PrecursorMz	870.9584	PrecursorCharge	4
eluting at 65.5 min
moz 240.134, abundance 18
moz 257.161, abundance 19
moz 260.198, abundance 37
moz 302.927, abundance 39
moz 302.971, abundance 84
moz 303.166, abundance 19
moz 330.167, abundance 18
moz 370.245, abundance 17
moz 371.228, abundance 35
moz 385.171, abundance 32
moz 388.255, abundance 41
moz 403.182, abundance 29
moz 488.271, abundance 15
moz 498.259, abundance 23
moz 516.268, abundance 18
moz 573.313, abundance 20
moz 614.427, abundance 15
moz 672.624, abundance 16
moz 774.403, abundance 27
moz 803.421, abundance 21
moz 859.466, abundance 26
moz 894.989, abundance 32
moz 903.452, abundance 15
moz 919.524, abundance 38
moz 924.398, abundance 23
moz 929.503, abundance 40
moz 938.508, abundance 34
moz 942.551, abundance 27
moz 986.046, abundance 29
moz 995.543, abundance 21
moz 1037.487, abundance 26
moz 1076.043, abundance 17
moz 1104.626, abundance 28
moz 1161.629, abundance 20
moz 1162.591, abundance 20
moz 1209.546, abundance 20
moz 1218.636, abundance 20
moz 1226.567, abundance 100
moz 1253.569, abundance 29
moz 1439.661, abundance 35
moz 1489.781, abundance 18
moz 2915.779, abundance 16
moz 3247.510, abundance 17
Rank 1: IVGHLTHALKQGEYGLASIC(+57.02)NGGGGASAM(+15.99)LIQKL
Probability correct: 0.90
Modifications: carbamidomethylation on C20 and oxidation on M29 | Chemical formula: C151H250N44O46S2 | Error: +0.8 ppm | Intensity explained: 40% | Bonds covered: 11 of 33 | Protein: Acetyl-CoA acetyltransferase, mitochondrial (ACAT1, P24752) | Residues: 394-427 | Species: Homo sapiens
Ion assignments: 388.255 y3, 929.503 b18-H2O 2+, 919.524 y8, 260.198 y2, 371.228 y3-NH3, 938.508 b18 2+, 894.989 b17 2+, 986.046 b19-H2O 2+, 1104.626 y11, 942.551 b9, 859.466 b16 2+, 803.421 y16 2+, 1218.636 y13, 573.313 b16 3+, 1161.629 y12, 370.245 y3-H2O, 614.427 y5

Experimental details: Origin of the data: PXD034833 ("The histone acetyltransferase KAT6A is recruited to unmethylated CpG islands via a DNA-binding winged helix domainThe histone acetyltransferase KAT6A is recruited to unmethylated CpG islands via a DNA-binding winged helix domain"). Sample organism: Homo sapiens. The sample: strain: HEK293; material: cells; extract: FLAG immunoprecipitation. Proteolytic enzyme: trypsin. Acquisition: HCD on Q Exactive HF.